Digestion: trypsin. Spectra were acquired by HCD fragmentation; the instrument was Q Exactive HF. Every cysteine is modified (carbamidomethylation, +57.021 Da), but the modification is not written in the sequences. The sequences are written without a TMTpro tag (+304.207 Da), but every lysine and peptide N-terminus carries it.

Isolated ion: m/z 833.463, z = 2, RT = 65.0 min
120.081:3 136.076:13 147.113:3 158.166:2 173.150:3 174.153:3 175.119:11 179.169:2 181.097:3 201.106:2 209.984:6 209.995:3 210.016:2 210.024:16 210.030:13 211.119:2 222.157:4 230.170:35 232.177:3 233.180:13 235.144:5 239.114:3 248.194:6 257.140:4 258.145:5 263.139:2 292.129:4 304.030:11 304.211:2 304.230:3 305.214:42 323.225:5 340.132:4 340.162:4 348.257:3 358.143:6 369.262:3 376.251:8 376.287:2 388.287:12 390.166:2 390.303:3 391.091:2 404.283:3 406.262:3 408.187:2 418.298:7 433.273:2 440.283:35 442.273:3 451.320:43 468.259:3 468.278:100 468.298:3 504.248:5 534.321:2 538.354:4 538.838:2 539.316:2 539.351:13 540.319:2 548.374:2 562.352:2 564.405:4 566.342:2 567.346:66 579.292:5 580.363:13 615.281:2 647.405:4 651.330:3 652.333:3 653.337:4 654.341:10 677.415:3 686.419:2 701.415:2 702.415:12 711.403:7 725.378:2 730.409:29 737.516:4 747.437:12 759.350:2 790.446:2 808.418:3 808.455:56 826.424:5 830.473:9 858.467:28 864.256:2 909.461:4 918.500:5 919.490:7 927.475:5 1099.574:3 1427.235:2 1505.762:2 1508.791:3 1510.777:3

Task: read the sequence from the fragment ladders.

The neutral mass is 1664.911 Da for the 2+ precursor at m/z 833.463.

In the y series, reading runs from the C-terminus and begins at water plus a proton (19.018):
y1 451.320: +432.302 = K(+304.21)
y2 580.363: +129.043 = E
y3 711.403: +131.040 = M
y4 808.455: +97.052 = P
y6 1099.574: +291.119 = possibly Q + Y
Taking the last y ion from MH+ leaves 566.34 = possibly V + Y, after taking off the terminal +304.21

The b series goes from the N-terminus, and its starting value is a proton (1.007):
b1 468.278: +467.271 = Y with the terminal +304.21
b2 567.346: +99.068 = V
b3 730.409: +163.063 = Y
b4 858.467: +128.058 = Q

Matched to YVYQPMEK, 1664.909 Da calc.

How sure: 0.99
Peak labels: 136.08 imm Y | 235.14 int(VY-CO) | 263.14 int(VY) | 292.13 int(YQ) | 305.21 whole tag | 340.13 int(PME-H2O) | 358.14 int(PME) | 440.28 a1 | 451.32 y1 | 468.28 b1 | 539.35 a2 | 562.35 y2-H2O | 567.35 b2 | 580.36 y2 | 702.42 a3 | 711.40 y3 | 730.41 b3 | 790.45 y4-H2O | 808.46 y4 | 830.47 a4 | 858.47 b4 | 918.50 y5-H2O | 919.49 y5-NH3 | 1099.57 y6